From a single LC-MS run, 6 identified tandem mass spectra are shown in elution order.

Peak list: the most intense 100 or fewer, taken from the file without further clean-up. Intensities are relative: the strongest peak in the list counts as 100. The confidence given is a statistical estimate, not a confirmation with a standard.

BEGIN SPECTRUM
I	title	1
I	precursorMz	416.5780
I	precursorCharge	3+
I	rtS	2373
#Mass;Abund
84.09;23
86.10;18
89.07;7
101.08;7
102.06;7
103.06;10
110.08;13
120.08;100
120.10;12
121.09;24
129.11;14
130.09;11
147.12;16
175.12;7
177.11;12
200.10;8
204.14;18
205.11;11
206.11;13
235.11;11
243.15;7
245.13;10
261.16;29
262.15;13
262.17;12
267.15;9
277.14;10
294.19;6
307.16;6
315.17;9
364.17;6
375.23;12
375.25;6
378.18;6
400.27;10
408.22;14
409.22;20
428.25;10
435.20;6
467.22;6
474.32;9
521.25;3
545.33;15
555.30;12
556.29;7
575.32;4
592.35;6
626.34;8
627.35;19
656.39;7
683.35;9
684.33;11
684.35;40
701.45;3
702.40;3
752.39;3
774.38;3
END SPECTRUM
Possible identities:
#1 KGEIFQAVLSR 90%
Fragment annotation: 102.06 = immonium E, 129.11 = immonium R, 175.12 = y1, 245.13 = y2-NH3, 262.15 = y2, 315.17 = b3, 375.23 = y3, 428.25 = b4, 474.32 = y4, 545.33 = y5, 575.32 = b5, 656.39 = y6-NH3
Further peaks fit a co-eluting peptide: FGAFFGGK (2+, m/z 415.72): 204.14 = y2, 408.22 = y4, 555.30 = y5, 626.34 = y6, 683.35 = y7

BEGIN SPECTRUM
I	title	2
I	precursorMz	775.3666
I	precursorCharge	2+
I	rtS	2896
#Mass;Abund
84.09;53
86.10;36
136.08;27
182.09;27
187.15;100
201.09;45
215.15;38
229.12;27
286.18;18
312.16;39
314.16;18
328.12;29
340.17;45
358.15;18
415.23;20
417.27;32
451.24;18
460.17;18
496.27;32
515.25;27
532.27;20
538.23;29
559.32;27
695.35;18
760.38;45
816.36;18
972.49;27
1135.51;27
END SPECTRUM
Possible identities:
#1 TIAEVM[Oxidation]EDIDAQAK 90%
Fragment annotation: 187.15 = a2, 286.18 = b3, 415.23 = b4, 496.27 = b5-H2O, 515.25 = y5-NH3, 532.27 = y5, 760.38 = y7, 1135.51 = y10

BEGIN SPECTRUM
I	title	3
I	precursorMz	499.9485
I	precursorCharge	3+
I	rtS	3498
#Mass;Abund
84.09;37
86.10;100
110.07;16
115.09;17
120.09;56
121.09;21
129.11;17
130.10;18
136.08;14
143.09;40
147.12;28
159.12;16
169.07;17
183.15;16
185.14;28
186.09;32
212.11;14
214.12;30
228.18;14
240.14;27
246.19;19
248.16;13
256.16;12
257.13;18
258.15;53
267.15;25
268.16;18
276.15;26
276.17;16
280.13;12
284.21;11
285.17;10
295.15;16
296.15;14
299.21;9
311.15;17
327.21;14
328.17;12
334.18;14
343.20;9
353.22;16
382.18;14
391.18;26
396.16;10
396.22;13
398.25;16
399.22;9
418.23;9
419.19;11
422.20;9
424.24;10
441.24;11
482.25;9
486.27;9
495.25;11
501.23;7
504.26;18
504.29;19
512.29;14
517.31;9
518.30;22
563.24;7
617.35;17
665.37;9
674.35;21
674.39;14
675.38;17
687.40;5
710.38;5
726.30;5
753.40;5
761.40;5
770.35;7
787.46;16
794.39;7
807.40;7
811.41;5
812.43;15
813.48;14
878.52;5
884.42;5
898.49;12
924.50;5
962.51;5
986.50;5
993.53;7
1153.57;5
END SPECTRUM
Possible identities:
#1 AAALANAQLGLIDEK 99%
Fragment annotation: 143.09 = b2, 147.12 = y1, 214.12 = b3, 257.13 = internal ANA, 258.15 = y2-H2O, 276.15 = y2, 299.21 = a4, 327.21 = b4, 391.18 = y3, 398.25 = b5, 486.27 = y4-H2O, 495.25 = b6-NH3, 504.26 = y4, 512.29 = b6, 617.35 = y5, 674.39 = y6, 787.46 = y7, 898.49 = y8-NH3

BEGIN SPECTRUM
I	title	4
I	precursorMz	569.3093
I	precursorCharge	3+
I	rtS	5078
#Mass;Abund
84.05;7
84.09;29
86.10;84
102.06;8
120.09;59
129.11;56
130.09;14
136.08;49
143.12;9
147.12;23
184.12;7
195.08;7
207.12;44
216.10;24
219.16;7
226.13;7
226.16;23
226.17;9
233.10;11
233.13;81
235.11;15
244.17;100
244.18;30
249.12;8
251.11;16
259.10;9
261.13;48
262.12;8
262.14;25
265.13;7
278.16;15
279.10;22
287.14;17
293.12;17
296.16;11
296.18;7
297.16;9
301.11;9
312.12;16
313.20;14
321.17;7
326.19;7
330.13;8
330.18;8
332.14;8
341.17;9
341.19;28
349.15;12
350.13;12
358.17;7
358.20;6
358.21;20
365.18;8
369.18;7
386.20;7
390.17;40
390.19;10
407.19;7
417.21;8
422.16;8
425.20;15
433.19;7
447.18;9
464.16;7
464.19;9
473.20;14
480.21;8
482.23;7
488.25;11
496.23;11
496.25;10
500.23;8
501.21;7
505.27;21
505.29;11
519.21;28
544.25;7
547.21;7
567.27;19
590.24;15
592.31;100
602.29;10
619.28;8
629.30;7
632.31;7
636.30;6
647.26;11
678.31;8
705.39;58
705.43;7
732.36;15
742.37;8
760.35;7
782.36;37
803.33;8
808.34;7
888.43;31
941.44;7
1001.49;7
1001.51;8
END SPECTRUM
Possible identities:
#1 LKPYEEAGLLSFNPK 90%
Fragment annotation: 244.17 = y2, 330.13 = internal EEA, 341.19 = y3-NH3, 358.21 = y3, 488.25 = y4-NH3, 505.27 = y4, 590.24 = internal PYEEA, 592.31 = y5, 647.26 = internal PYEEAG, 705.39 = y6, 742.37 = b6-H2O, 760.35 = b6, 888.43 = b8, 1001.51 = b9

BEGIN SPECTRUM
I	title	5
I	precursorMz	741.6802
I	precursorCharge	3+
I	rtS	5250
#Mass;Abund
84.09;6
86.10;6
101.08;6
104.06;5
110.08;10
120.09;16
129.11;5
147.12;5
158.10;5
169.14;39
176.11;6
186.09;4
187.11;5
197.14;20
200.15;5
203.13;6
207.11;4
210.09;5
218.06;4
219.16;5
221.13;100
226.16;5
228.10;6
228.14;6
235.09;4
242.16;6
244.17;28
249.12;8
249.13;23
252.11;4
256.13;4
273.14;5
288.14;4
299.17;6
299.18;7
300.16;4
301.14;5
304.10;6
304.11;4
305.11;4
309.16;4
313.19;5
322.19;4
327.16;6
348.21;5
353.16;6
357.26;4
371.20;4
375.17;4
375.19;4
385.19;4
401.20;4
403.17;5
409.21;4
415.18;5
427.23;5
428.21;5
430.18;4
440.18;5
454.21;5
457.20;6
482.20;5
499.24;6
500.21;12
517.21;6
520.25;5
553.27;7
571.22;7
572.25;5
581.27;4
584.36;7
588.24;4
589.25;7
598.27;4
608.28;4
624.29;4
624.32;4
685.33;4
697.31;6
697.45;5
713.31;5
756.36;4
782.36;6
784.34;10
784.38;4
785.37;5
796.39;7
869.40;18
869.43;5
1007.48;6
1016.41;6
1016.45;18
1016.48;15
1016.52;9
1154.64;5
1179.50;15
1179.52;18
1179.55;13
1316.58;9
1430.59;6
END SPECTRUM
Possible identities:
#1 TFVASSVTNHYFSSASQSFR 99%
Fragment annotation: 221.13 = a2, 249.13 = b2, 322.19 = y2, 353.16 = internal TNH, 375.19 = internal SSVT, 401.20 = b4-H2O, 409.21 = y3, 500.21 = y9-NH3^2+, 520.25 = y4-NH3, 581.27 = y10-H2O^2+, 624.32 = y5, 756.36 = b14-NH3^2+, 782.36 = y7, 869.40 = y8, 1016.45 = b19-NH3^2+, 1016.48 = y9, 1179.55 = y10, 1316.58 = y11, 1430.59 = y12

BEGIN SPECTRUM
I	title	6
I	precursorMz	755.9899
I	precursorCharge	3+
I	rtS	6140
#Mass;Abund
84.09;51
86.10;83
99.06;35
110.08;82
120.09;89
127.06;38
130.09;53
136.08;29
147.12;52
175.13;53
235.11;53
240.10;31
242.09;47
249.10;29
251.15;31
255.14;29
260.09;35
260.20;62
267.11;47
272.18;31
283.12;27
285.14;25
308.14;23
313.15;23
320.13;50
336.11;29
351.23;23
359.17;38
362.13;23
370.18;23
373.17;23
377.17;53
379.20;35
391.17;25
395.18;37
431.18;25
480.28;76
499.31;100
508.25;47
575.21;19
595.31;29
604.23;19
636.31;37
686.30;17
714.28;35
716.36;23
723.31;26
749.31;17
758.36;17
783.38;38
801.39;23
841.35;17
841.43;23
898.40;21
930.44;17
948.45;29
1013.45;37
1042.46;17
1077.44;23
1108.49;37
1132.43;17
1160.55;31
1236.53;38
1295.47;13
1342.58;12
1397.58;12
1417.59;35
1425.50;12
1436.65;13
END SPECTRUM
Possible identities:
#1 GSDFGALHEQFGDM[Oxidation]YDGYIK 90%
Fragment annotation: 260.09 = b3, 260.20 = y2, 480.28 = y4, 595.31 = y5, 604.23 = y10-NH3^2+, 758.36 = y6, 930.44 = y16^2+, 1013.45 = y9-CH4SO, 1042.46 = b10, 1077.44 = y9

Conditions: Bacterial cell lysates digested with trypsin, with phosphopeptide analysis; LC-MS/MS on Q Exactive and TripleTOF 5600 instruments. The sample: organism: Helicobacter pylori. Enzyme: trypsin.